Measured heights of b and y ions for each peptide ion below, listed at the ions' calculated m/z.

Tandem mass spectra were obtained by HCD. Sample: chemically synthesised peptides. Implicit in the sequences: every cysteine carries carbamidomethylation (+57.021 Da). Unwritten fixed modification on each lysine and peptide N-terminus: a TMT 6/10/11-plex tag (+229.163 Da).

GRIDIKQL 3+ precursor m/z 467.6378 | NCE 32
132.102/7 y1;222.150/9 b2++;260.160/5 y2;336.206/100 b4++;392.748/3 b5++;571.377/5 b6++;617.418/16 y3;671.404/3 b4;730.502/24 y4;784.488/2 b5
845.529/2 y5

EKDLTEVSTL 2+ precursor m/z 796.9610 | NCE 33
132.102/2 y1;233.150/10 y2;320.182/3 y3;359.213/3 b1;523.318/12 b5++;587.840/100 b6++;637.374/83 b7++;680.890/63 b8++;731.414/22 b9++;831.498/6 b3
944.582/2 b4;1045.629/3 b5;1174.672/8 b6;1234.709/1 y9;1273.740/5 b7;1360.772/2 b8

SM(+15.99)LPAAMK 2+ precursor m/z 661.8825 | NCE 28
317.202/28 b1;373.725/5 y5++;376.276/36 y1;464.238/29 b2;507.316/20 y2;577.322/56 b3;578.353/22 y3;649.390/9 y4;745.412/8 b5;746.443/100 y5
816.449/6 b6;859.527/12 y6;947.489/6 b7;1006.563/4 y7

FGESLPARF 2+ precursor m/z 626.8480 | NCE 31
166.086/4 y1;322.187/4 y2;377.239/24 b1;393.224/1 y3;434.260/6 b2;490.277/19 y4;544.309/88 b8++;563.303/40 b3;603.361/9 y5;650.335/49 b4
690.393/44 y6;763.419/100 b5;819.436/7 y7;860.472/3 b6;876.457/50 y8;931.509/19 b7

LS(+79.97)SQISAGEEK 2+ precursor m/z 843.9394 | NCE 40
343.254/62 b1;376.276/100 y1;505.318/44 y2;634.361/14 y3;691.382/42 y4;725.343/5 b4;762.419/29 y5;849.452/55 y6;962.536/19 y7;1090.594/5 y8
1177.626/7 y9

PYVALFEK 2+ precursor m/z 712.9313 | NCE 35
327.223/3 b1;376.276/100 y1;490.286/76 b2;505.318/41 y2;589.355/72 b3;652.387/59 y3;660.392/69 b4;765.471/42 y4;773.476/49 b5;836.508/60 y5
920.544/17 b6;935.576/23 y6;1049.587/9 b7;1098.640/8 y7

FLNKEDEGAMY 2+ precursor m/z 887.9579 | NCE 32
182.081/2 y1;313.122/3 y2;377.239/17 b1;490.323/10 b2;545.837/14 b5++;603.350/99 b6++;604.366/7 b3;667.871/38 b7++;696.382/51 b8++;731.901/100 b9++
797.421/51 b10++;961.624/1 b4;1090.666/2 b5;1171.550/4 y8;1205.693/5 b6;1285.593/7 y9;1334.736/2 b7;1391.757/3 b8;1398.677/9 y10;1462.794/3 b9

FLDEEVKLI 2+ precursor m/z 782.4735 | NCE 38
377.239/75 b1;490.323/32 b2;602.444/51 y3;605.350/100 b3;660.384/81 b7++;701.512/33 y4;716.926/33 b8++;734.392/24 b4;830.555/12 y5;863.435/49 b5
959.597/49 y6;962.503/46 b6;1074.624/27 y7;1187.708/25 y8